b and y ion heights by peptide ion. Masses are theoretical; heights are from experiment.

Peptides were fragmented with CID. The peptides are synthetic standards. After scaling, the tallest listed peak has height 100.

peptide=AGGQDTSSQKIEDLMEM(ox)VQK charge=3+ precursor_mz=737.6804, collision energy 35
261.141 | 3 y4^2
275.171 | 7 y2
314.146 | 13 b4
374.240 | 8 y3
391.183 | 6 y6^2
429.173 | 8 b5
447.725 | 4 y7^2
480.723 | 3 b10^2
505.238 | 4 y8^2
521.275 | 18 y4
530.221 | 16 b6
537.265 | 13 b11^2
569.760 | 16 y9^2
601.786 | 11 b12^2
617.253 | 7 b7
626.302 | 9 y10^2
650.318 | 67 y5
659.299 | 46 b13^2
690.349 | 28 y11^2
704.285 | 8 b8
715.842 | 65 b14^2
754.378 | 4 y12^2
781.358 | 85 y6
797.894 | 27 y13^2
832.343 | 12 b9
841.410 | 47 y14^2
845.883 | 12 b16^2
891.934 | 38 y15^2
894.442 | 32 y7
919.401 | 19 b17^2
949.448 | 59 y16^2
960.438 | 18 b10
968.935 | 31 b18^2
1009.469 | 27 y8
1013.477 | 6 y17^2
1032.964 | 100 b19^2
1041.988 | 15 y18^2
1070.498 | 7 y19^2
1073.522 | 7 b11
1138.512 | 20 y9
1202.565 | 6 b12
1251.596 | 2 y10
1317.592 | 2 b13
1430.676 | 4 b14

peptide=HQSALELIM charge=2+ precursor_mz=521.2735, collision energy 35
150.058 | 1 y1
263.142 | 4 y2
353.157 | 2 b3
376.226 | 2 y3
390.206 | 17 b7^2
424.194 | 1 b4
446.748 | 100 b8^2
505.269 | 2 y4
537.278 | 2 b5
666.321 | 4 b6
779.405 | 22 b7
892.489 | 16 b8

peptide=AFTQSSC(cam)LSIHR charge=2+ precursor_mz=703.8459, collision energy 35
219.113 | 3 b2
312.178 | 24 y2
320.160 | 6 b3
425.262 | 19 y3
436.724 | 2 y7^2
448.219 | 3 b4
480.240 | 3 y8^2
512.294 | 43 y4
535.251 | 19 b5
544.269 | 12 y9^2
594.793 | 100 y10^2
622.283 | 4 b6
625.378 | 15 y5
668.327 | 13 y11^2
782.314 | 2 b7
785.409 | 23 y6
872.441 | 43 y7
895.398 | 7 b8
959.473 | 77 y8
982.430 | 5 b9
1087.531 | 17 y9
1095.514 | 2 b10
1188.579 | 16 y10
1232.573 | 20 b11

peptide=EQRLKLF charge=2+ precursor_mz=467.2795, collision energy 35
166.086 | 9 y1
279.170 | 44 y2
328.198 | 2 b5^2
384.740 | 100 b6^2
402.758 | 62 y6^2
407.265 | 7 y3
414.210 | 4 b3
520.349 | 2 y4
527.294 | 8 b4
655.389 | 64 b5
676.450 | 4 y5
768.473 | 8 b6